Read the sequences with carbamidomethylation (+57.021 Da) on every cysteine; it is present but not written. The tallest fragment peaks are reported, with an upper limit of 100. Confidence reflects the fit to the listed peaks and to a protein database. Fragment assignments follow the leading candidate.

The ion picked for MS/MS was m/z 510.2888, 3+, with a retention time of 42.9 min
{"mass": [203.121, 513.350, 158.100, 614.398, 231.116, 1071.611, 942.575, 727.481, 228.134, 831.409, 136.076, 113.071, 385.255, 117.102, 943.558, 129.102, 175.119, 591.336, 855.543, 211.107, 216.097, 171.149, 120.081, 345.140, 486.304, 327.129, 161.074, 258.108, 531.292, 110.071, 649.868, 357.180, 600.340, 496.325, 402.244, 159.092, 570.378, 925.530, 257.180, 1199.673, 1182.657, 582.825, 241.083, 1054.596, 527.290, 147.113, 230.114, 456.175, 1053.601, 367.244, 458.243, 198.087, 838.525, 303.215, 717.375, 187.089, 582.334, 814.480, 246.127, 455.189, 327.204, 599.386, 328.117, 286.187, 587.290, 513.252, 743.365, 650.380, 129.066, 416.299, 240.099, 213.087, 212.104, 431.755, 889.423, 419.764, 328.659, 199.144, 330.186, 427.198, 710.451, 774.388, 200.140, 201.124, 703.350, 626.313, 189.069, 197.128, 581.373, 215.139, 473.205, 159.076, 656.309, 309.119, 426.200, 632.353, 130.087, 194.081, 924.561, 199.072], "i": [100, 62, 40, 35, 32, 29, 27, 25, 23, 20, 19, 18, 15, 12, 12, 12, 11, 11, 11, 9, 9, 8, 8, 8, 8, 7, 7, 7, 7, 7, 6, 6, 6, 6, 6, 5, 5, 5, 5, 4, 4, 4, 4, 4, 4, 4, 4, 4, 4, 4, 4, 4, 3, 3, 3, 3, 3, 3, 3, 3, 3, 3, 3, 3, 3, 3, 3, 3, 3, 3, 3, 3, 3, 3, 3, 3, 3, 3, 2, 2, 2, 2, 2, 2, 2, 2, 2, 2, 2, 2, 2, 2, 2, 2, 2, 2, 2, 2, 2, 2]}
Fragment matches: {"147.113": "y1 +K", "303.215": "y2 +R", "416.299": "y3 +L", "513.350": "y4 +P", "257.180": "y4++", "614.398": "y5 +T", "727.481": "y6 +L", "855.543": "y7 +Q", "942.575": "y8 +S", "1071.611": "y9 +E", "1199.673": "y10 +Q", "600.340": "y10++", "649.868": "y11++ +V", "231.116": "b2 +MV", "330.186": "b3 +V", "458.243": "b4 +Q", "587.290": "b5 +E", "129.102": "y1-H2O", "130.087": "y1-NH3", "286.187": "y2-NH3", "200.140": "y3-NH3++", "496.325": "y4-NH3", "710.451": "y6-NH3", "838.525": "y7-NH3", "419.764": "y7-NH3++", "924.561": "y8-H2O", "1053.601": "y9-H2O", "1054.596": "y9-NH3", "1182.657": "y10-NH3", "591.336": "y10-H2O++", "656.309": "b6-H2O", "203.121": "a2", "171.149": "int. VV-CO", "197.128": "int. LT-H2O", "198.087": "int. SQ-H2O", "199.144": "int. VV", "215.139": "int. LT", "216.097": "int. SQ", "228.134": "int. VQ", "230.114": "int. QE-CO", "240.099": "int. QE-H2O", "258.108": "int. QE", "327.129": "int. QES-H2O", "327.204": "int. VVQ", "345.140": "int. QES", "357.180": "int. VQE", "367.244": "int. PLR"}
Peptide: MVVQESQLTPLRK
Probability: 0.99
Alternative assignments: -
PTMs: none; Molecular formula: C66H117N19O20S; Error: +0.2 ppm; Explained intensity: 62%; Bonds covered: 11 of 12; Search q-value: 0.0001; From protein: FRAS1-related extracellular matrix protein 2 (FREM2, Q5SZK8); Protein positions: 711-723; Organism: Homo sapiens; Measured neutral mass: 1527.845 Da
Likely co-fragmented peptide: GMGGWEGGIR (2+, m/z 510.24): y1 175.119, b2 189.069, y4 402.244, y5 531.292, y7 774.388, y8 831.409

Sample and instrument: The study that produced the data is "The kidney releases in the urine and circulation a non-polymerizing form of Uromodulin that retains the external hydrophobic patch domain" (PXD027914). Organism(s): Homo sapiens. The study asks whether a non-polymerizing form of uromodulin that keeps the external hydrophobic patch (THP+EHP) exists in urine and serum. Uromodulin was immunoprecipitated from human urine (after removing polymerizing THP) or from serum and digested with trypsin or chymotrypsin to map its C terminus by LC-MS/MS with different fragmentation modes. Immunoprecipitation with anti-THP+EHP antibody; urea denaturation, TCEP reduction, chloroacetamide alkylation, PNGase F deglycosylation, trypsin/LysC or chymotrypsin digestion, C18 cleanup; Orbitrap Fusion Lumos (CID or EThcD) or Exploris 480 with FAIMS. Sample details: material: urine; method: Orbitrap Exploris 480, FAIMS 3 compensation voltages, 180 min gradient. Proteins were subjected to digestion with trypsin. Peptides were fragmented with HCD.